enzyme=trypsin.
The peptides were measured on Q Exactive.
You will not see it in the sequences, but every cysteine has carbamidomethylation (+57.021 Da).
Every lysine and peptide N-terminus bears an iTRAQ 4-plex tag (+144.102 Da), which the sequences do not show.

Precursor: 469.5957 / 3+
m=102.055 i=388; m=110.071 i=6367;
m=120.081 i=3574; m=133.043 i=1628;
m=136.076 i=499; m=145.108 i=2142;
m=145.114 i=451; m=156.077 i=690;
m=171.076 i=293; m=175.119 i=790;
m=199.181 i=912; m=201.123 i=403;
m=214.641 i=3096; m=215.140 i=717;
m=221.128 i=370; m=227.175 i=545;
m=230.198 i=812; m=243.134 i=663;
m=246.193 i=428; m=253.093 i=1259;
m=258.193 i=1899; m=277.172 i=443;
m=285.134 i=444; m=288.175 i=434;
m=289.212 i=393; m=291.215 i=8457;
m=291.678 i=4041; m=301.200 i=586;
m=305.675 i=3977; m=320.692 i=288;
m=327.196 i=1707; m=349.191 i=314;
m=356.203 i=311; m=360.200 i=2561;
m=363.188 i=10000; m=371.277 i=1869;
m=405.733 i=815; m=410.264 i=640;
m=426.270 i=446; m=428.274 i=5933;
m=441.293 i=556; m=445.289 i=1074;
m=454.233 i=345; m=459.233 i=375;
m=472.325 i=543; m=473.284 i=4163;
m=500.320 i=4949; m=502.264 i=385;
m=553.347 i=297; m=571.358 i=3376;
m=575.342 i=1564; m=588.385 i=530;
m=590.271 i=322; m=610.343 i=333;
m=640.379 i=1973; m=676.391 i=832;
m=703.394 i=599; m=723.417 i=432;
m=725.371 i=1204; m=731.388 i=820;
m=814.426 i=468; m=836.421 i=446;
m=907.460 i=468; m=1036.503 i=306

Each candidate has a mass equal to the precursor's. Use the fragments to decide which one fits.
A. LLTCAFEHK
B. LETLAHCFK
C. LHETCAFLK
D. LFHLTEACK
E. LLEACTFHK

LLEACTFHK (E). b and y ions with a match: 8 for A, 2 for B, 2 for C, 2 for D and 15 for E.

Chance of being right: 99%
Peaks accounted for:
* 291.215 = y1 +K
* 428.274 = y2 +H
* 214.641 = y2(2+)
* 575.342 = y3 +F
* 288.175 = y3(2+)
* 676.391 = y4 +T
* 836.421 = y5 +C
* 907.460 = y6 +A
* 454.233 = y6(2+)
* 1036.503 = y7 +E
* 258.193 = b1 +L
* 371.277 = b2 +L
* 500.320 = b3 +E
* 571.358 = b4 +A
* 731.388 = b5 +C
* 410.264 = y2-H2O
* 553.347 = b4-H2O
* 814.426 = b6-H2O
* 230.198 = a1
* 472.325 = a3
* 703.394 = a5
* 215.140 = internal LE-CO
* 243.134 = internal LE
* 285.134 = internal FH
* 102.055 = imm E
* 110.071 = imm H
* 120.081 = imm F
* 133.043 = imm C(cam)
* 145.108 = cleaved tag